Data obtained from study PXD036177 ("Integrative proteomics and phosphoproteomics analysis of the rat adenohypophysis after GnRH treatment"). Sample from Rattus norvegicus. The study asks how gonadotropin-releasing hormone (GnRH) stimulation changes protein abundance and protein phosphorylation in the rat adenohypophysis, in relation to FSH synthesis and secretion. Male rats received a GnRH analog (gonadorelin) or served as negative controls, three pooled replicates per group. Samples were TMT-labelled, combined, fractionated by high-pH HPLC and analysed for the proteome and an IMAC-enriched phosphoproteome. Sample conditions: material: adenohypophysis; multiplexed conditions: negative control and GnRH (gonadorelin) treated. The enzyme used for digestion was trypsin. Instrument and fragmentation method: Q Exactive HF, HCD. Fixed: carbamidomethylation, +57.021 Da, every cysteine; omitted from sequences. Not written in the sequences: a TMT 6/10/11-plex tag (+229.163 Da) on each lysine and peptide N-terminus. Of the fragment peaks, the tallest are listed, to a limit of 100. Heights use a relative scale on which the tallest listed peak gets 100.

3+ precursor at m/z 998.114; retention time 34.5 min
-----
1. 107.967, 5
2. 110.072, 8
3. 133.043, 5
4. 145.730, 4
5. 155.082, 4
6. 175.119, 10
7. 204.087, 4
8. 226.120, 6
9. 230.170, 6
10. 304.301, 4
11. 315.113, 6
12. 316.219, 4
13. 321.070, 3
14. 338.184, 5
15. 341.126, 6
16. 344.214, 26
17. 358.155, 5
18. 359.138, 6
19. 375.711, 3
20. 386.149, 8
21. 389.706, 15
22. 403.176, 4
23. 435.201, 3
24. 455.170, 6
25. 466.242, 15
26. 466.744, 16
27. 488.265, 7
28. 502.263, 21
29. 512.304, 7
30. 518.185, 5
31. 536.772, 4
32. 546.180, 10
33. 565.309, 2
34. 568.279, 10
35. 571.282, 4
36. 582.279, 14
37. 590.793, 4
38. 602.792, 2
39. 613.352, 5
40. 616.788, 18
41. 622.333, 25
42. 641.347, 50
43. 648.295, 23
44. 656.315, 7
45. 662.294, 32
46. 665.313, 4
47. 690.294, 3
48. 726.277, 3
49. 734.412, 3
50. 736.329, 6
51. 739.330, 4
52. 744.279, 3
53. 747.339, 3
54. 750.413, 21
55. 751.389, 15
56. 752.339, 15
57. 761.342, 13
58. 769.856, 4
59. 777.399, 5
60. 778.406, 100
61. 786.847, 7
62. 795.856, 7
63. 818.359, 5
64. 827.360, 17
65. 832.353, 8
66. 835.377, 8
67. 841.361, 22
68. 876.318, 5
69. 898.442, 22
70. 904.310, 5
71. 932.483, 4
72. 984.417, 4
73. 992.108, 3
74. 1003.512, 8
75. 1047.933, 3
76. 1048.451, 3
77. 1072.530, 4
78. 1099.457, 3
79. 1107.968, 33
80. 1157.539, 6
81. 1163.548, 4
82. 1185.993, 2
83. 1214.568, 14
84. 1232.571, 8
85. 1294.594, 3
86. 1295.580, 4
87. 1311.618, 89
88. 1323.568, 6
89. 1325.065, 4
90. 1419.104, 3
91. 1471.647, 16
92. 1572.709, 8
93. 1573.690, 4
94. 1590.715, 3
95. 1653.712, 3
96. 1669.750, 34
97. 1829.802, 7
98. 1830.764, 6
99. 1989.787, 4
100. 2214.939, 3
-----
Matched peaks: 175.119 y1+, 338.184 y2+, 466.242 y3+, 565.309 y4+, 622.333 y5+, 898.442 y7+, 1157.539 y9+, 1214.568 y10+, 1311.618 y11+, 656.315 y11++, 1471.647 y12+, 736.329 y12++, 1572.709 y13+, 786.847 y13++, 1669.750 y14+, 835.377 y14++, 1829.802 y15+, 1989.787 y16+, 2214.939 y19+, 1107.968 y19++, 1325.065 y23++, 344.214 b1+, 512.304 b3+, 641.347 b4+, 778.406 b5+, 389.706 b5++, 932.483 b7+, 466.744 b7++, 1003.512 b8+, 502.263 b8++, 1163.548 b9+, 582.279 b9++, 1323.568 b10+, 662.294 b10++, 761.342 b12++, 841.361 b13++, 1047.933 b17++, 1185.993 b19++, 1294.594 y11-NH3+, 1099.457 y19-NH3++, 752.339 b12-H2O++, 832.353 b13-H2O++, 316.219 a1+, 613.352 a4+, 750.413 a5+, 1295.580 a10+, 992.108 prec-H2O+++, 155.082 internal PG, 226.120 internal PGA, 315.113 internal CPG, 321.070 internal CC, 341.126 internal CPT-H2O, 359.138 internal CPT, 386.149 internal PGAC, 435.201 internal PAEH, 546.180 internal PGACC, 690.294 internal PGCVFE, 110.072 imm. H, 133.043 imm. C(cam), 230.170 tag ion
Likeliest peptide: NPAEHPGACCPTCPGCVFEGVQYR [99%]
Modifications: only the fixed ones | Formula: C123[13C]4H191N36[15N]O39S4 | Calculated mass: 2991.3087 Da | Cleavages seen: 19 of 23 | Source protein: BMP-binding endothelial regulator protein (Bmper, A6JYA2) | Protein's organism: Rattus norvegicus | Observed mass: 2991.320 Da | Order not shown by the fragments: P2-A3, P6-G7, C16-V17, F18-E19